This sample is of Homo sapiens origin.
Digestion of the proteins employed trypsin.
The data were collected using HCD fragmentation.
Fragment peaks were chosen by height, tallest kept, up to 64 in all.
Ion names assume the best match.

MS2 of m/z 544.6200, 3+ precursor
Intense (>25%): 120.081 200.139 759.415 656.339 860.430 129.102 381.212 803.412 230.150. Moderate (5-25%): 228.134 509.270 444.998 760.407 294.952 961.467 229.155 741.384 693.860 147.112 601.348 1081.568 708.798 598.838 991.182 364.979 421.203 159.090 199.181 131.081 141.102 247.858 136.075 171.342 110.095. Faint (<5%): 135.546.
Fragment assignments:
| m/z | ion |
|---|---|
| 120.081 | imm. F |
| 129.102 | y1-H2O |
| 147.112 | y1 |
| 200.139 | a2 |
| 228.134 | b2 |
| 230.150 | int. TK |
| 381.212 | y3 |
| 509.270 | y4 |
| 656.339 | y5 |
| 693.860 | y12-H2O++ |
| 759.415 | y13++ |
| 803.412 | y6 |
| 860.430 | y7 |
| 961.467 | y8 |
Best match: NITKN[+0.9840]VTGFFQSFK
P(correct): 0.95
Formula: C76H114N18O22
Monoisotopic mass: 1630.8355 Da
Precursor mass error: +1.6 ppm
Explained intensity: 76%
Measured neutral mass: 1630.838 Da
Order not fixed by the main ion series: T3-V6, S12-F13